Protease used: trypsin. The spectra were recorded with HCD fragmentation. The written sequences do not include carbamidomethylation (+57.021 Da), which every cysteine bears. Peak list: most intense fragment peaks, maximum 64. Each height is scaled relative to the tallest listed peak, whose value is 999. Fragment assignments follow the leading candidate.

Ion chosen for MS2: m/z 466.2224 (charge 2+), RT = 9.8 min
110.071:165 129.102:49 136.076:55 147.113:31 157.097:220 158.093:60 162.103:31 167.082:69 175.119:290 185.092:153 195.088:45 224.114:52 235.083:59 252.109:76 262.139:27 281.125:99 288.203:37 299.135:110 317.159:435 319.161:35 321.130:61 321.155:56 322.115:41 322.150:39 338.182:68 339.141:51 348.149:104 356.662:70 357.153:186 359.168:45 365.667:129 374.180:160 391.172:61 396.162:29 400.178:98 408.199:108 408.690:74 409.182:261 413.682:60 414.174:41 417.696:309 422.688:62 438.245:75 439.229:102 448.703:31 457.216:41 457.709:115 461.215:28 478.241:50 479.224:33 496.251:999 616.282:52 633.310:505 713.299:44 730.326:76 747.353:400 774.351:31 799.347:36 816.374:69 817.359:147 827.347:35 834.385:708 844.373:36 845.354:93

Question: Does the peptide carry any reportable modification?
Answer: The answer is no.

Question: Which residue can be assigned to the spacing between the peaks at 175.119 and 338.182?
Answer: Measured gap 163.063 versus residue mass 163.063: a match to tyrosine (Y).

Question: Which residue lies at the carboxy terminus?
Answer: Arginine (R)

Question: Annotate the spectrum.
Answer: imm H at 110.071, imm Y at 136.076, a2 at 157.097, y1-17 at 158.093, b2-18 at 167.082, y1 at 175.119, b2 at 185.092, HG internal at 195.088, NH-28 internal at 224.114, NH internal at 252.109, b3-18 at 281.125, b3 at 299.135, y5^2 at 317.159, SNH-18 internal at 321.130, y2-17 at 321.155, y2 at 338.182, SNH internal at 339.141, y6-17^2 at 365.667, y6^2 at 374.180, SNHG internal at 396.162, y7-18^2 at 408.690, y7-17^2 at 409.182, y7^2 at 417.696, y3 at 439.229, precursor-18^2 at 457.216, precursor-17^2 at 457.709, y4-18 at 478.241, y4-17 at 479.224, y4 at 496.251, y5-17 at 616.282, y5 at 633.310, y6-17 at 730.326, y6 at 747.353, y7-18 at 816.374, y7-17 at 817.359, y7 at 834.385

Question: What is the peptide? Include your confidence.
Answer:
* PSNHGTYR | 99%

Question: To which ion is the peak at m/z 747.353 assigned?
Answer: The signal at m/z 747.353 corresponds to y6, namely the last 6 residues (NHGTYR), charge 1+.

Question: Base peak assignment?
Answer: m/z 496.251 is assigned as y4, that is, the last 4 residues (GTYR), charge 1+.

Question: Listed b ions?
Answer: b2 and b3.

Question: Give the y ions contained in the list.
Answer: y1, y2, y3, y4, y5, y6 and y7.